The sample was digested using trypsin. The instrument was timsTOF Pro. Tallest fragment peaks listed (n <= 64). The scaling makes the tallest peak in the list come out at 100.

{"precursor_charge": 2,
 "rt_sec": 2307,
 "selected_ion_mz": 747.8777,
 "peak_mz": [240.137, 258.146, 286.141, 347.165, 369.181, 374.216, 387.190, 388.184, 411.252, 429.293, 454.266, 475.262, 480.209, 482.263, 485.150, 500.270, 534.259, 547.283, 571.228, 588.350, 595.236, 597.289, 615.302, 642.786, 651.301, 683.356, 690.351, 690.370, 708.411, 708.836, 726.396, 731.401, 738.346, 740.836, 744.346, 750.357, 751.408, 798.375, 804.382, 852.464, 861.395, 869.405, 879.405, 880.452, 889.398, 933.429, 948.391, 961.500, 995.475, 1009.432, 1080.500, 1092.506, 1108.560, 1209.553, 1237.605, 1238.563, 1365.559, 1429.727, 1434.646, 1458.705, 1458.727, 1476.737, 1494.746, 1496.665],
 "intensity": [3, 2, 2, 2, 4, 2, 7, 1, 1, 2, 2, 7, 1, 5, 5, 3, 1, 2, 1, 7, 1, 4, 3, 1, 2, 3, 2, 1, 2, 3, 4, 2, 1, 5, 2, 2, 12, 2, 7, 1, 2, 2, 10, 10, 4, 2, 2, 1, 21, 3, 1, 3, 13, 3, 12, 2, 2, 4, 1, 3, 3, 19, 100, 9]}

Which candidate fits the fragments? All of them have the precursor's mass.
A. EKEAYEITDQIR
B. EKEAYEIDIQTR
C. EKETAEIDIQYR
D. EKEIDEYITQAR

Pick D, EKEIDEYITQAR.

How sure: 0.99
Explained peaks: 1494.746 [prec], 995.475 [y8], 1108.560 [y9], 1237.605 [y10], 751.408 [y6], 880.452 [y7], 588.350 [y5], 475.262 [y4], 387.190 [b3], 482.263 [b4-H2O], 597.289 [b5-H2O], 369.181 [b3-H2O], 889.398 [b7-H2O], 615.302 [b5], 683.356 [y11++], 240.137 [b2-H2O], 500.270 [b4], 258.146 [b2], 744.346 [b6], 374.216 [y3]